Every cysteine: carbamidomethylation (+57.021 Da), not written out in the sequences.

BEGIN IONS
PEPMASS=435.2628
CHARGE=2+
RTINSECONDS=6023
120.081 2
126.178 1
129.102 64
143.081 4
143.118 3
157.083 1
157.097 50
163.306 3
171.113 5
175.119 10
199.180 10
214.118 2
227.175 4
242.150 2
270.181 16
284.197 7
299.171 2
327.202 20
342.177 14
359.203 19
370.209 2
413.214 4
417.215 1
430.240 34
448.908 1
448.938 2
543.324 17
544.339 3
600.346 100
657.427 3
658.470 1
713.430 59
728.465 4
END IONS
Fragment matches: 600.346 -> y6; 129.102 -> a1; 713.430 -> y7; 157.097 -> b1; 430.240 -> y4; 327.202 -> b3; 359.203 -> y3; 543.324 -> y5; 270.181 -> b2; 342.177 -> y3-NH3; 175.119 -> y1; 284.197 -> internal-LGL; 171.113 -> internal-LG; 413.214 -> y4-NH3; 143.118 -> internal-LG-CO; 242.150 -> internal-GLA
Best match: [Carbamyl]-ILGLAPSR
Conf.: probable
Competing matches: none
Mods: carbamylation on the N-terminus
Elemental formula: C38H68N12O11
Precursor mass error: -2.3 ppm
From protein: Calcium load-activated calcium channel (TMCO1, Q9UM00)
Position in protein: 212-219
Taxon: Homo sapiens
Stretches of unproven order: P6-S7

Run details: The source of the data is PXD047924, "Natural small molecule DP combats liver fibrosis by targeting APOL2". Organism of origin: Homo sapiens. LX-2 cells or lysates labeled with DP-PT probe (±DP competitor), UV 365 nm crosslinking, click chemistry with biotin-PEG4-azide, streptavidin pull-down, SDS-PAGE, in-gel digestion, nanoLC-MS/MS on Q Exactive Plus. The sample: strain: LX-2; material: hepatic stellate cells (live-cell labeling); comparison: 20 µM DP-PT probe versus 20 µM DP-PT probe plus 100 µM DP. Digest: trypsin. The data were collected using HCD fragmentation.